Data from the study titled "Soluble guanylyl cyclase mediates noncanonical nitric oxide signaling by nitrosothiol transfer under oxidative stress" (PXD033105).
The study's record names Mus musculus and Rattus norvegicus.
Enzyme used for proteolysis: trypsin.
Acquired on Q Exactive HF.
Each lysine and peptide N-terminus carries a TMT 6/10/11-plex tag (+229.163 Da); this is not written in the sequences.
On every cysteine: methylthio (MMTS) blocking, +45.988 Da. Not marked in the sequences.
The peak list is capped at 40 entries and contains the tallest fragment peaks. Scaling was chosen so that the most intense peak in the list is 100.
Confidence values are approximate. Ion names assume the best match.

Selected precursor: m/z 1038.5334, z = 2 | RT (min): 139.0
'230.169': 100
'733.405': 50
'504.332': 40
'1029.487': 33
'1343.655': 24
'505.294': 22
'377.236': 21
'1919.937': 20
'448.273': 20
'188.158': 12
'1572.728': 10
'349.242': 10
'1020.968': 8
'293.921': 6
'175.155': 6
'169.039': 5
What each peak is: cleaved tag at 230.17 | b5 at 733.41 | y2 at 504.33 | y11 at 1343.66 | b3 at 505.29 | b1 at 377.24 | b2 at 448.27 | b14 at 1572.73 | a1 at 349.24
Likeliest peptide: FAGIDGTSTYASGDQK
How sure: highly likely
Modifications: only the fixed ones
Mass error: -2.6 ppm
Matched intensity: 77%
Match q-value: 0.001
Measured neutral mass: 2075.052 Da